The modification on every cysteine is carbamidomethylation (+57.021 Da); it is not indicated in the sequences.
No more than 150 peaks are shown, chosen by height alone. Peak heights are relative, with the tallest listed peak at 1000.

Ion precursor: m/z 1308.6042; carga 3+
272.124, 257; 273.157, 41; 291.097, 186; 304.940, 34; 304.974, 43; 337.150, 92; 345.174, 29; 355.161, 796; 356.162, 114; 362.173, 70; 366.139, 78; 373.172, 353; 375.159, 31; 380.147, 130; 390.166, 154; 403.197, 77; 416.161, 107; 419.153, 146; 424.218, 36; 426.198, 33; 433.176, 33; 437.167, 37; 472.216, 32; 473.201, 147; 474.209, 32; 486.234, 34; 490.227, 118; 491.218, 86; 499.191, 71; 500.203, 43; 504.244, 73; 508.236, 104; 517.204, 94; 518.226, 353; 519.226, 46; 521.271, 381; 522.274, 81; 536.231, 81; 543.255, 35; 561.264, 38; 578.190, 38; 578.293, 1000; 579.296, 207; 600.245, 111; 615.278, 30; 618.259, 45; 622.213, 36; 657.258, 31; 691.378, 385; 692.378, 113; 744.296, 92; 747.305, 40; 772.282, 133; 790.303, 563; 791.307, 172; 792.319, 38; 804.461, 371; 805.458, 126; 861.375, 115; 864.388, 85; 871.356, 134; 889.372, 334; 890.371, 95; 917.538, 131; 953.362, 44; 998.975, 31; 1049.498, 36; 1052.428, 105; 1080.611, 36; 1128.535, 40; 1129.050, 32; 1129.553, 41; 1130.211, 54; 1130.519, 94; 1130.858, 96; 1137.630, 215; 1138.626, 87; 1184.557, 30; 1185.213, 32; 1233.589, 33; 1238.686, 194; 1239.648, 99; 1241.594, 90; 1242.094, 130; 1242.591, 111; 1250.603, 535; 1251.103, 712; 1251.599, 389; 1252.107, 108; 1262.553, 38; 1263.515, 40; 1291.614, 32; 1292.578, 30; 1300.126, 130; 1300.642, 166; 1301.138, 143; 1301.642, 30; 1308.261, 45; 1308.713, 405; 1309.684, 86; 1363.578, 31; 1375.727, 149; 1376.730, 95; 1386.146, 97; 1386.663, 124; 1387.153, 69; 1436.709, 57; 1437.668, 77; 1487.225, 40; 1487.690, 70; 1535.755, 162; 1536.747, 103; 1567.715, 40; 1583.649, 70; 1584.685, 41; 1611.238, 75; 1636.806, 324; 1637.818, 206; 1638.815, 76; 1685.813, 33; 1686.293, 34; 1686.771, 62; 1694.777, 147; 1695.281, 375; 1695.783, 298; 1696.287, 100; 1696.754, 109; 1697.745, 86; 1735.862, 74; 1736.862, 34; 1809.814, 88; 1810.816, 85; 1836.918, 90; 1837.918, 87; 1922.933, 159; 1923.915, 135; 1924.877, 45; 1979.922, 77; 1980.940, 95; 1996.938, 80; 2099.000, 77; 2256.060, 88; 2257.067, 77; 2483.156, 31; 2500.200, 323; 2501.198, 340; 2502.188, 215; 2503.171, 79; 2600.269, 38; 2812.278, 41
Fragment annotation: 578.29 (y5); 355.16 (b4-H2O); 1251.10 (y22++ 13C); 1250.60 (y22++); 1251.60 (y22++ 13C2); 691.38 (y6); 521.27 (y4); 1695.28 (y31++ 13C); 804.46 (y7); 518.23 (b5-H2O); 373.17 (b4); 2501.20 (y22 13C); 1636.81 (y14); 2500.20 (y22); 1695.78 (y31++ 13C2); 272.12 (b3); 1137.63 (y10); 2502.19 (y22 13C2); 579.30 (y5 13C); 1637.82 (y14 13C); 1238.69 (y11); 1535.76 (y13); 1375.73 (y12); 1694.78 (y31++); 917.54 (y8); 1300.13 (y23++); 1242.09 (y22-H2O++ 13C); 805.46 (y7 13C); 356.16 (b4-H2O 13C); 692.38 (y6 13C); 1242.59 (y22-H2O++ 13C2); 1252.11 (y22++ 13C3); 416.16 (int(PASC)); 1052.43 (b10); 508.24 (a5); 1536.75 (y13 13C); 1696.29 (y31++ 13C3); 1386.15 (y25++); 1980.94 (y17-NH3 13C); 1376.73 (y12 13C); 517.20 (int(PASCT)); 1241.59 (y22-H2O++); 1836.92 (y16); 2256.06 (y20); 1138.63 (y10 13C); 1837.92 (y16 13C); 522.27 (y4 13C); 536.23 (b5); 1996.94 (y17); 1979.92 (y17-NH3); 2257.07 (y20 13C); 403.20 (int(PFGT)); 1638.82 (y14 13C2); 1735.86 (y15); 504.24 (y4-NH3); 1436.71 (y26++); 519.23 (b5-H2O 13C); 1487.23 (y27++); 1128.54 (y20++); 561.26 (y5-NH3); 424.22 (y3); 1080.61 (y9); 1049.50 (y18++); 1686.29 (y31-NH3++); 1736.86 (y15 13C); 1685.81 (y31-H2O++); 1291.61 (y23-NH3++); 2483.16 (y22-NH3); 998.98 (y17++); 615.28 (b6-H2O); 345.17 (a4)
First choice: DGVTYPASCTTGDVPFGTTCTVTCHTGYILLGPYNK (prob. 99%)
Modified residues: only the fixed ones
Calculated monoisotopic mass: 3922.7852 Da
Mass error: +1.4 ppm
Bonds covered: 25 of 35
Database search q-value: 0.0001
Neutral mass: 3922.791 Da
Order taken from the database: D1-V3, P6-C9, G12-D13, P15-F16, G17-T18, Y34-K36

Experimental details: The sample was prepared from Dreissena polymorpha. enzyme=trypsin. The experiment used Q Exactive HF as its mass spectrometer.